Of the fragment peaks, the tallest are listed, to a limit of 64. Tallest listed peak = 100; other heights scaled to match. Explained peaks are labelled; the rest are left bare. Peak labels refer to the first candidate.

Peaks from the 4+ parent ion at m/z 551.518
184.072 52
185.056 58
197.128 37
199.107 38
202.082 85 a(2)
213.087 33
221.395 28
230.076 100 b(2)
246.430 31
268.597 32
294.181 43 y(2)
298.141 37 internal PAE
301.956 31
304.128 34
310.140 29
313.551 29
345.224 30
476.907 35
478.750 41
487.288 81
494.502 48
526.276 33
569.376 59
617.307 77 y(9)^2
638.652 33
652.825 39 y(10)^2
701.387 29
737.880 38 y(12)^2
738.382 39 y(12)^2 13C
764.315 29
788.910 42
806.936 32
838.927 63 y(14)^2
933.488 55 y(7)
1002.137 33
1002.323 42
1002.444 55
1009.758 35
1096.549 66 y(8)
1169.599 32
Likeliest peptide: NDPAETTGLAHYLEHM[+15.9949]LFK
How sure: strong
Calculated mass: 2202.0416 Da
Bonds covered: 8 of 18
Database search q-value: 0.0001
Species: Chlorobaculum tepidum
Observed mass: 2202.043 Da
Order not fixed by the main ion series: N1-D2, P3-E5, G8-L9, L13-L17, F18-K19

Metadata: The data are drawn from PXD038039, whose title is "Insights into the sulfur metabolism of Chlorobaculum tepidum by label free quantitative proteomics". The sample was sourced from Chlorobaculum tepidum TLS. Conditions of this sample: material: whole cell lysate; time: 20 hours post incubation. Proteins were proteolysed with trypsin. Fragmentation type: HCD.